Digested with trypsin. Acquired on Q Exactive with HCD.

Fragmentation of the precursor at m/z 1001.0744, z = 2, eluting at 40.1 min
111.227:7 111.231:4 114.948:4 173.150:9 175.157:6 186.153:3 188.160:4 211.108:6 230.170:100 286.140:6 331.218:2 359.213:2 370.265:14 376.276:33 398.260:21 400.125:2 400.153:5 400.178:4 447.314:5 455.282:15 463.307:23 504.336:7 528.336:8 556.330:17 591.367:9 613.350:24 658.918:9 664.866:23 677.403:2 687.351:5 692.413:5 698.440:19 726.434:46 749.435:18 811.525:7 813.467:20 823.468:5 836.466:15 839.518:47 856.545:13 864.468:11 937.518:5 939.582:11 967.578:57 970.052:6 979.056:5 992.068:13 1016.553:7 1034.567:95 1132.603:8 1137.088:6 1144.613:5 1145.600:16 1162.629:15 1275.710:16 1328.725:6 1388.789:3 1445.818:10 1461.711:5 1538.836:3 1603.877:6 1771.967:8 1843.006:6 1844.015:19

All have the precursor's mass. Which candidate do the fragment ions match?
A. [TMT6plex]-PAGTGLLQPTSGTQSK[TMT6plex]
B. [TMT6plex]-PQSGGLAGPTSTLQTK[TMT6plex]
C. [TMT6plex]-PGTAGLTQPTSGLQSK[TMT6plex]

Candidate A. Matched b and y ions by option: 21 for A, 2 for B and 10 for C.

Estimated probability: 0.99
Identified fragments: 376.276 = y1; 463.307 = y2; 591.367 = y3; 692.413 = y4; 749.435 = y5; 836.466 = y6; 937.518 = y7; 1034.567 = y8; 1162.629 = y9; 1275.710 = y10; 1388.789 = y11; 1445.818 = y12; 1603.877 = y14; 398.260 = b2; 455.282 = b3; 556.330 = b4; 613.350 = b5; 726.434 = b6; 839.518 = b7; 967.578 = b8; 1538.836 = b14; 1016.553 = y8-H2O; 1144.613 = y9-H2O; 1145.600 = y9-NH3; 370.265 = a2; 528.336 = a4; 698.440 = a6; 811.525 = a7; 939.582 = a8; 992.068 = precursor-H2O²⁺; 286.140 = int(PTS); 230.170 = cleaved tag